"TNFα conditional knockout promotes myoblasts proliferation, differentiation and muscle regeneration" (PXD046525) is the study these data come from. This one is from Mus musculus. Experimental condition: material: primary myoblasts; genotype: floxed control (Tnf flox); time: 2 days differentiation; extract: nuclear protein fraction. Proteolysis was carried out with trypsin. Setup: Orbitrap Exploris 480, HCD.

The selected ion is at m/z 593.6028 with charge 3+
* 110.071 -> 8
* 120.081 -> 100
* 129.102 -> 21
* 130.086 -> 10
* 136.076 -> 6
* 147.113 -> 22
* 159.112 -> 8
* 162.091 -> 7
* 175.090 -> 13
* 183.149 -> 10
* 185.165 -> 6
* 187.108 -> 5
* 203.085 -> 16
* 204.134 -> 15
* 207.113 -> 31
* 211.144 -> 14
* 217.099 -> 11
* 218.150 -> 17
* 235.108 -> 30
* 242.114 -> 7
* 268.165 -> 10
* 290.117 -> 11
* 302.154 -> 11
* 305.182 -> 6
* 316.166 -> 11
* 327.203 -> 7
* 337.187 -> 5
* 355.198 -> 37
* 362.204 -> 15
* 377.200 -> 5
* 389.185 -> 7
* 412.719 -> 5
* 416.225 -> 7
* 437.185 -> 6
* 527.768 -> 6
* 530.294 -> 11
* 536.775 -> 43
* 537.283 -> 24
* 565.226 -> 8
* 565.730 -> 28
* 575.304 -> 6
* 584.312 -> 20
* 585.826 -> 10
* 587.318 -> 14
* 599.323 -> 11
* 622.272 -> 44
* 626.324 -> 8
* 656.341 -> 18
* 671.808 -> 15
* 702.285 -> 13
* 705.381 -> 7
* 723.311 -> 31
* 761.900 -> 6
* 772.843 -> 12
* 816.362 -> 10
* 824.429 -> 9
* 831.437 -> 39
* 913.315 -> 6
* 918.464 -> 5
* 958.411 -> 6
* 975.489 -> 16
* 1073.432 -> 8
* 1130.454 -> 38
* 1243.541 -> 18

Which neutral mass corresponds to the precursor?
That works out to 1777.787 Da: (m/z − 1.00728) × 3.

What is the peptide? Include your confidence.
FSVCVLGDQQHCDEAK - 99%

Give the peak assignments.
{"120.081": "immonium F", "622.272": "y11 2+", "1130.454": "y10", "723.311": "y13 2+", "207.113": "a2", "235.108": "b2", "565.730": "y10 2+", "147.113": "y1", "129.102": "y1-H2O", "1243.541": "y11", "218.150": "y2", "203.085": "int VC", "671.808": "y12 2+", "702.285": "y6", "175.090": "int VC-CO", "772.843": "y14 2+", "316.166": "b3-H2O", "290.117": "int SVC", "302.154": "int VCV", "217.099": "b2-H2O", "816.362": "y15 2+", "130.086": "y1-NH3", "1073.432": "y9", "159.112": "int SV-CO", "110.071": "immonium H", "565.226": "y5", "389.185": "int SVCV", "958.411": "y8", "437.185": "b4", "187.108": "int SV"}

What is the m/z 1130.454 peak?
The ion y10 accounts for m/z 1130.454: the last 10 residues (GDQQHCDEAK), charge 1+.

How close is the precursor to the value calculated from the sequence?
The expected m/z is 593.5994, making the error +5.7 ppm.